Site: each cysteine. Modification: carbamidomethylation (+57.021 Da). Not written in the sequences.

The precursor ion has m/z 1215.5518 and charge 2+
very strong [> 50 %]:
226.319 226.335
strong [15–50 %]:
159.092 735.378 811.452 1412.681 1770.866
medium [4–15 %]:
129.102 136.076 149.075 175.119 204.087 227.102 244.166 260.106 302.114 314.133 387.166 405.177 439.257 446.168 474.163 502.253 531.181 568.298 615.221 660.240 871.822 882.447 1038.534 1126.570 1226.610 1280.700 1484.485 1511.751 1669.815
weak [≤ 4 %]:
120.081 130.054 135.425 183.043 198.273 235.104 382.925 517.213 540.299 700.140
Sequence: DGDWWTGTVGETSGVFPSNYVR
Match confidence: 0.90
Other contenders: none in contention
Mods: none
Elemental formula: C109H152N28O36
Calculated monoisotopic mass: 2429.0924 Da
Mass error: -1.4 ppm
Explained intensity: 35%
Bonds covered: 10 of 21
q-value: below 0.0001
Measured neutral mass: 2429.089 Da
Marked peaks: [(120.081, "imm. F"), (136.076, "imm. Y"), (159.092, "imm. W"), (175.119, "y1"), (446.168, "a4"), (474.163, "b4"), (660.240, "b5"), (735.378, "y6"), (882.447, "y7"), (1038.534, "y9"), (1226.610, "y11"), (1412.681, "y13"), (1511.751, "y14"), (1669.815, "y16"), (1770.866, "y17")]

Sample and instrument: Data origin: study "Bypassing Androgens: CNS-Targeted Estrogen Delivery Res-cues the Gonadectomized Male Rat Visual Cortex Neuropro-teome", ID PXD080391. organism=Rattus norvegicus. The sample: strain: Brown Norway; material: visual cortex; treatment: orchiectomy. Protein cleavage by trypsin. Mass spectrometer used: Orbitrap Exploris 480.